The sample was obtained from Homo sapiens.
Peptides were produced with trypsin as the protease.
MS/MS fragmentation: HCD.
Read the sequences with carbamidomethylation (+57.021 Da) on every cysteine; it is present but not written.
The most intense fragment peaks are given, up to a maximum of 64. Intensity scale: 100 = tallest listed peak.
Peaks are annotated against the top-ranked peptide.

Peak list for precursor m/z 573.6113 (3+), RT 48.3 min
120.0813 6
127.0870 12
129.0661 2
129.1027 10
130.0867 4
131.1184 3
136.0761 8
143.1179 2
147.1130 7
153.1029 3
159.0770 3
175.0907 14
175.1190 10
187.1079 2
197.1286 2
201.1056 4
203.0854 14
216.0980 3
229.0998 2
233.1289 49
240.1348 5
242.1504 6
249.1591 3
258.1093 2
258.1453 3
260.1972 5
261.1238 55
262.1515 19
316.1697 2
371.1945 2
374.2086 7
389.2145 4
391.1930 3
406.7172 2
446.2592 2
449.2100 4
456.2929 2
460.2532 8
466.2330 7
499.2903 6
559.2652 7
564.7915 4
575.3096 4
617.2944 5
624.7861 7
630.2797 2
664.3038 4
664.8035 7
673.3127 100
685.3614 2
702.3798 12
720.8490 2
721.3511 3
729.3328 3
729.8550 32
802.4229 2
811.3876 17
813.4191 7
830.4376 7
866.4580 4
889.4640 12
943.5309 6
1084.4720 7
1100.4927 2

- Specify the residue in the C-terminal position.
  R = arginine.

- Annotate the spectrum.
  y1 175.1190, y2 262.1515, y3 391.1930, y5 617.2944, y8²⁺ 466.2330, y10²⁺ 559.2652, y11²⁺ 624.7861, y12²⁺ 673.3127, y12³⁺ 449.2100, y13²⁺ 729.8550, y14²⁺ 811.3876, b2 261.1238, b3 374.2086, y10-NH3 1100.4927, y12-H2O²⁺ 664.3038, y12-NH3²⁺ 664.8035, y13-H2O²⁺ 720.8490, a2 233.1289, int(AS) 159.0770, int(PM-CO) 201.1056, int(PM) 229.0998, int(GEA) 258.1093, Imm-Y 136.0761, y13-H2O²⁺+i 721.3511

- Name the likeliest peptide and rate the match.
    PYLPMGEASRPEESR - 0.99